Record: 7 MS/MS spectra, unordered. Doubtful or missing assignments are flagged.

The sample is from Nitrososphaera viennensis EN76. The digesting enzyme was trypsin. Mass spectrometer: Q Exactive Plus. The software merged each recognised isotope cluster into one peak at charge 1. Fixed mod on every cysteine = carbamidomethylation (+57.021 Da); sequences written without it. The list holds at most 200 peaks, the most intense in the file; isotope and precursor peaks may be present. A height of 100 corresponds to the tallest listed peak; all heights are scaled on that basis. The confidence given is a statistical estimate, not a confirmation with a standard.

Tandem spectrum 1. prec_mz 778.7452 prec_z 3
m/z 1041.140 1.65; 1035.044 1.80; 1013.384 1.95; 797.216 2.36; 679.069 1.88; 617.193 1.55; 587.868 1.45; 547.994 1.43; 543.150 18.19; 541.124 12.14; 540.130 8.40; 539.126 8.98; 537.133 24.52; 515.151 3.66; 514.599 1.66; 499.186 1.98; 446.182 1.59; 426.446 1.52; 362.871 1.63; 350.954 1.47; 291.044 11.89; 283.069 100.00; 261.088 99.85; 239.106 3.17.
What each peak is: -
Best match: none found

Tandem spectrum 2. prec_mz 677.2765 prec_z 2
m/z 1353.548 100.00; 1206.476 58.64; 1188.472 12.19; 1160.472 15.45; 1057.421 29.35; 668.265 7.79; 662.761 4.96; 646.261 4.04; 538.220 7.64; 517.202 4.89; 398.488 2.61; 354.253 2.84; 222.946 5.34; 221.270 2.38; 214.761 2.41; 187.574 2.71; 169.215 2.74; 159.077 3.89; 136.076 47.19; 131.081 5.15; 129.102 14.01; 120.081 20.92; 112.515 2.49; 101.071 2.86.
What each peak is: -
Best match: unknown

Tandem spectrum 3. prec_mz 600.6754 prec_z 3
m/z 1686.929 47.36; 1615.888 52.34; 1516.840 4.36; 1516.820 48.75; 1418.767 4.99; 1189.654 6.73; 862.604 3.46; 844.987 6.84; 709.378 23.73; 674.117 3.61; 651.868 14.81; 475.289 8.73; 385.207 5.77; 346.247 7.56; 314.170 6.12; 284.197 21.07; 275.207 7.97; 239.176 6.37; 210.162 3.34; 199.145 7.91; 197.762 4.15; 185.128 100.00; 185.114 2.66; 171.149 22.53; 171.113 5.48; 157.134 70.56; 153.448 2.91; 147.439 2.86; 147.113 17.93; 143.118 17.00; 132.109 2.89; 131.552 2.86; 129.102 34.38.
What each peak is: -
Best match: not identified

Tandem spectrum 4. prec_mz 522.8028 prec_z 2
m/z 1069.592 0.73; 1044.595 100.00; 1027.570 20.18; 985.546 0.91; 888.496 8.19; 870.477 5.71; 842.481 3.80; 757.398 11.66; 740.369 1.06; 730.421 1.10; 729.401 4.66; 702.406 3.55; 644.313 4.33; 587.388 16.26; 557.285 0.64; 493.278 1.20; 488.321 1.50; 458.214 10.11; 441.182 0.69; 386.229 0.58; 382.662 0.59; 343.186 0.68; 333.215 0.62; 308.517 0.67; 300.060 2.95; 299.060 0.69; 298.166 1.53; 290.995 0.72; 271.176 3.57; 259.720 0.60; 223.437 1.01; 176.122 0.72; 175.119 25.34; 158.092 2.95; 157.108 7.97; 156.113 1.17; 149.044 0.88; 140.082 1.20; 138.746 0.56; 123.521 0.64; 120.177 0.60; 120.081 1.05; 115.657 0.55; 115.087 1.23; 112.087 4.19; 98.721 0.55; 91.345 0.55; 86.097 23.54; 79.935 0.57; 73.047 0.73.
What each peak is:
y1 175.119
y4 488.321
y5 587.388
y6 702.406
y7 888.496
b2 343.186
b3 458.214
b4 557.285
b5 644.313
b6 757.398
b7 870.477
y1-H2O 157.108
y1-NH3 158.092
y2-NH3 271.176
b3-NH3 441.182
b6-NH3 740.369
a6 729.401
p 1044.595
imm. L/I 86.097
imm. R-NH3 112.087
y1 13C 176.122
Best match: RWDVSLIR
Match confidence: 99%
Alternative assignments: none found

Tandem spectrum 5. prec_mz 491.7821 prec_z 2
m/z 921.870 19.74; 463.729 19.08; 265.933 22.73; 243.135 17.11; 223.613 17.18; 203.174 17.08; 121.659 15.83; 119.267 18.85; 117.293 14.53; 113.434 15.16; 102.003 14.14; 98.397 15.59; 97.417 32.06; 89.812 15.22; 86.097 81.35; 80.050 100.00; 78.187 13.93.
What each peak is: -
Best match: unidentified

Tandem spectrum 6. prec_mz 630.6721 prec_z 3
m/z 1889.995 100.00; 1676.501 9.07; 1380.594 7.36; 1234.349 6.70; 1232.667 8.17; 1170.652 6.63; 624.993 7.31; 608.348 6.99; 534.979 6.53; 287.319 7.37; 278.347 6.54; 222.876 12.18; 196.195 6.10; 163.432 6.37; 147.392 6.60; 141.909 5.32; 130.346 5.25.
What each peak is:
y10²⁺ 608.348
p-NH3³⁺ 624.993
p 1889.995
Best match: M[+15.9949]NKRELWLATSLQQR
Match confidence: 45%
Alternative assignments: none found

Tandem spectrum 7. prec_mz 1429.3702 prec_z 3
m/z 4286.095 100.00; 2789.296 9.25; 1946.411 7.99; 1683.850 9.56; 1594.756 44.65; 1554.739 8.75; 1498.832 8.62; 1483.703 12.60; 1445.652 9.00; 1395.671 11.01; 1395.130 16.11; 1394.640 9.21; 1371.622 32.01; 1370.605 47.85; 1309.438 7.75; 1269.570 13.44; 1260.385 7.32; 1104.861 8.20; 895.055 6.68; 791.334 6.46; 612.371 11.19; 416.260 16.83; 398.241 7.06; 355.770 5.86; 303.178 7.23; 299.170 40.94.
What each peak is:
y2 303.178
y3 416.260
y10 1269.570
y11 1370.605
y12 1483.703
y13 1554.739
y23²⁺ 1394.640
b3 299.170
b4 398.241
b6 612.371
b14 1498.832
p 4286.095
y23²⁺ 13C 1395.130
Best match: LGQVTLMQLDGKLTPEQFSECLDKAITGCNMVYEIQR
Match confidence: 90%
Alternative assignments: none found